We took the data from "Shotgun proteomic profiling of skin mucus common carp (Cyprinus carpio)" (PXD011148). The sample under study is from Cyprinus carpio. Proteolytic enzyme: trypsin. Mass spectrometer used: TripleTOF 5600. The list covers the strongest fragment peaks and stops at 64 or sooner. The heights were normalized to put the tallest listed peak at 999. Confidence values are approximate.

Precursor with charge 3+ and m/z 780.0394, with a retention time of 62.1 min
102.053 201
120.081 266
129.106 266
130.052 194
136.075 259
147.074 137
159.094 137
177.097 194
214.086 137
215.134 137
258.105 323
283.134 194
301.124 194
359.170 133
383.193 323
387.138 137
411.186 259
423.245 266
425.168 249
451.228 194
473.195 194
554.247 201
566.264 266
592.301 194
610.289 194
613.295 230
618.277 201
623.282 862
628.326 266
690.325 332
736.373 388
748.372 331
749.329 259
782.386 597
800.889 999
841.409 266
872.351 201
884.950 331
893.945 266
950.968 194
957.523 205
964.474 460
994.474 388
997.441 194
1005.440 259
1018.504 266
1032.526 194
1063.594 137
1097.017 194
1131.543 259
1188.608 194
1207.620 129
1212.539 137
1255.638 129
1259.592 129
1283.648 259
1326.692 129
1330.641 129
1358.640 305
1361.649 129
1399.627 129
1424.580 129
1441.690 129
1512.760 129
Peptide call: SLYFRDPDHNLIEVSNYQQ 0.99
Elemental formula: C104H152N28O34 | Calculated mass: 2337.1026 Da | Mass error: -2.7 ppm | Matched intensity: 41% | Backbone bonds with an ion: 10 of 18 | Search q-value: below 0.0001 | Species: Cyprinus carpio | Precursor neutral mass: 2337.096 Da | Order taken from the database: S1-D6, P7-D8, V14-S15, Y17-Q18
What each peak is: Imm-F (120.081), y_1-NH3 (130.052), Imm-Y (136.075), y_1 (147.074), y_2-NH3 (258.105), b_9²⁺ (566.264), b_10²⁺ (623.282), b_12²⁺ (736.373), b_6 (782.386), b_13²⁺ (800.889), b_14-H2O²⁺ (841.409), b_15-H2O²⁺ (884.950), b_15²⁺ (893.945), b_16²⁺ (950.968), b_8 (994.474), b_9 (1131.543), b_11 (1358.640), y_12-H2O (1441.690)